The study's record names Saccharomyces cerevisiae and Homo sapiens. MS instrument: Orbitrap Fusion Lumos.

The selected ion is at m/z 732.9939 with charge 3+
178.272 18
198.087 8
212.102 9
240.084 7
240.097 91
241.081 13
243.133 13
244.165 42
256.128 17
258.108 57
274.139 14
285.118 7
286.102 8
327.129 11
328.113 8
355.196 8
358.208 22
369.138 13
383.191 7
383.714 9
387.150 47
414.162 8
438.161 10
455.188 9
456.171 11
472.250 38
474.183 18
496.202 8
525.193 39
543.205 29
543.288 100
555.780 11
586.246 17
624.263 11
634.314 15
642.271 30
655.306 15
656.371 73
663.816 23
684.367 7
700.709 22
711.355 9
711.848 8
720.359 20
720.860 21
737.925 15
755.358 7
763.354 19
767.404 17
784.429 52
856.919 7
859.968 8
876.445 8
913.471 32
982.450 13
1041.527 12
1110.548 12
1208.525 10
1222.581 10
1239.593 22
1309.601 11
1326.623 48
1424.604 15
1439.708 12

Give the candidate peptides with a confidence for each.
[Acetyl]-SQESSVLSES[Phospho]QEQLANNPK
Reliability: 95%
Runners-up: -

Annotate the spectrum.
mz,ion
212.102,internal NP
240.097,b(2)-H2O
241.081,b(2)-NH3
244.165,y(2)
256.128,internal SSV-H2O
258.108,b(2)
274.139,internal SSV
358.208,y(3)
369.138,b(3)-H2O
387.150,b(3)
456.171,b(4)-H2O
472.250,y(4)
474.183,b(4)
543.205,b(5)-H2O
543.288,y(5)
555.780,y(10)-H3PO4++
642.271,b(6)-H2O
656.371,y(6)
663.816,y(12)-H3PO4++
720.359,y(13)-H3PO4++
720.860,y(13)-H3PO4++ 13C
755.358,b(7)-H2O
767.404,y(7)-NH3
784.429,y(7)
856.919,y(16)-H3PO4++
913.471,y(8)
1041.527,y(9)
1110.548,y(10)-H3PO4
1208.525,y(10)
1239.593,y(11)-H3PO4
1326.623,y(12)-H3PO4
1424.604,y(12)
1439.708,y(13)-H3PO4

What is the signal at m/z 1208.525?
Peak m/z 1208.525 -> y(10): the last 10 residues (SQEQLANNPK), charge 1+.